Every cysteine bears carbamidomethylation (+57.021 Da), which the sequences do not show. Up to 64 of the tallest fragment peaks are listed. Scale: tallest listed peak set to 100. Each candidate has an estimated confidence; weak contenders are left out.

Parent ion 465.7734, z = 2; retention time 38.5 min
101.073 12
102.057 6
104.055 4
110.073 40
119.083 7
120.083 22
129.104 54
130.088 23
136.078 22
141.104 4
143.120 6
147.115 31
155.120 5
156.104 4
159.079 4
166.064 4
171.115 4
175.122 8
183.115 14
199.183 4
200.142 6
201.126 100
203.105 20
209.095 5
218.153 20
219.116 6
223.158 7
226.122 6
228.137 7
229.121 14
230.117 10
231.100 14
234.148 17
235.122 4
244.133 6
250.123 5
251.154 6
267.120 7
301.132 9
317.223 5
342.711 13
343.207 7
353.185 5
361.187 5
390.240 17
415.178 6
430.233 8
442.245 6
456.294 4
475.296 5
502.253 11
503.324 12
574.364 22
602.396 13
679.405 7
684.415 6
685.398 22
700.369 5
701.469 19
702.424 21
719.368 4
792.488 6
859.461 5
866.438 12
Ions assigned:
147.12  y1
234.15  y2
390.24  y4
503.32  y5
574.36  y6
702.42  y7
229.12  b2
129.10  y1-H2O
130.09  y1-NH3
684.42  y7-H2O
685.40  y7-NH3
342.71  y7-H2O 2+
201.13  a2
226.12  GVS-H2O internal
244.13  GVS internal
101.07  imm. Q
Rank 1: DIQALGVSK - secure, 99%
Modifications: none; Formula: C40H71N11O14; Theoretical neutral mass: 929.5182 Da; Measured neutral mass: 929.532 Da; Residues the ladder does not order: D1-I2, G6-V7
Likely co-fragmented peptide: LNYHFEDSAVAK [z=3] - y2 218.15, b2 228.14, y3 317.22, y5 475.30, y7 719.37, y8 866.44

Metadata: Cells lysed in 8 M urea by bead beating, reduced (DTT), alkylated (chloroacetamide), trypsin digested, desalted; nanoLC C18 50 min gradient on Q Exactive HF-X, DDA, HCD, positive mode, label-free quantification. Sample conditions: material: bacterial cells; medium: meat simulation medium; time: exponential growth phase. Digestion was done with trypsin. Precursors were fragmented using HCD; instrument: Q Exactive HF-X.